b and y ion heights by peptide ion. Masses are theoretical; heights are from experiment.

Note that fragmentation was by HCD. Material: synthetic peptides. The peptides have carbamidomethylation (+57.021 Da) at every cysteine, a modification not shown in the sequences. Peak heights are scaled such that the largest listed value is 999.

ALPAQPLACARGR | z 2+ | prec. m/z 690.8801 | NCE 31
<peaks>
• 175.119 — 30 y1+
• 185.128 — 30 b2+
• 232.140 — 40 y2+
• 282.181 — 30 b3+
• 353.218 — 30 b4+
• 450.745 — 120 y8++
• 481.277 — 30 b5+
• 514.775 — 40 y9++
• 550.293 — 20 y10++
• 598.819 — 999 y11++
• 619.309 — 20 y5+
• 655.362 — 40 y12++
• 690.346 — 689 y6+
• 900.483 — 200 y8+
• 1028.542 — 20 y9+
• 1099.579 — 20 y10+
• 1149.620 — 20 b11+
• 1196.632 — 40 y11+
• 1206.641 — 10 b12+
</peaks>

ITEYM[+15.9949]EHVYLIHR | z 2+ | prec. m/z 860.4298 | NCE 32
<peaks>
• 175.119 — 619 y1+
• 215.139 — 180 b2+
• 312.178 — 509 y2+
• 344.182 — 190 b3+
• 425.262 — 330 y3+
• 469.272 — 140 y7++
• 507.245 — 100 b4+
• 533.793 — 50 y8++
• 538.346 — 330 y4+
• 607.311 — 150 y9++
• 688.843 — 240 y10++
• 701.409 — 999 y5+
• 753.364 — 160 y11++
• 800.478 — 649 y6+
• 803.888 — 170 y12++
• 920.382 — 110 b7+
• 937.537 — 799 y7+
• 1019.450 — 120 b8+
• 1066.579 — 480 y8+
• 1182.514 — 60 b9+
• 1213.615 — 140 y9+
• 1295.598 — 70 b10+
• 1376.678 — 60 y10+
• 1408.682 — 30 b11+
• 1505.721 — 40 y11+
</peaks>

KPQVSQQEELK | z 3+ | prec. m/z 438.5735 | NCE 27
<peaks>
• 147.113 — 270 y1+
• 177.610 — 20 b3++
• 226.155 — 330 b2+
• 260.197 — 380 y2+
• 270.661 — 180 b5++
• 323.674 — 60 y5++
• 334.690 — 160 b6++
• 354.214 — 589 b3+
• 387.703 — 40 y6++
• 389.239 — 230 y3+
• 398.719 — 70 b7++
• 431.219 — 60 y7++
• 453.282 — 999 b4+
• 463.241 — 50 b8++
• 518.282 — 789 y4+
• 527.762 — 30 b9++
• 540.314 — 440 b5+
• 593.309 — 20 y10++
• 646.341 — 639 y5+
• 668.373 — 330 b6+
• 774.399 — 90 y6+
• 796.431 — 50 b7+
• 861.431 — 40 y7+
• 925.474 — 10 b8+
• 1054.516 — 20 b9+
</peaks>

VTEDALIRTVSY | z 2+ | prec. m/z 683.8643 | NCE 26
<peaks>
• 182.081 — 280 y1+
• 201.123 — 500 b2+
• 269.113 — 999 y2+
• 330.166 — 40 b3+
• 368.182 — 30 y3+
• 445.193 — 160 b4+
• 449.753 — 80 b8++
• 469.229 — 40 y4+
• 500.277 — 220 b9++
• 516.230 — 160 b5+
• 549.811 — 40 b10++
• 583.806 — 40 y10++
• 593.327 — 100 b11++
• 625.330 — 759 y5+
• 629.314 — 190 b6+
• 634.330 — 60 y11++
• 738.414 — 729 y6+
• 742.398 — 60 b7+
• 851.499 — 509 y7+
• 898.499 — 200 b8+
• 922.536 — 310 y8+
• 999.547 — 210 b9+
• 1037.563 — 430 y9+
• 1098.615 — 559 b10+
• 1166.605 — 579 y10+
• 1185.647 — 110 b11+
• 1267.653 — 150 y11+
</peaks>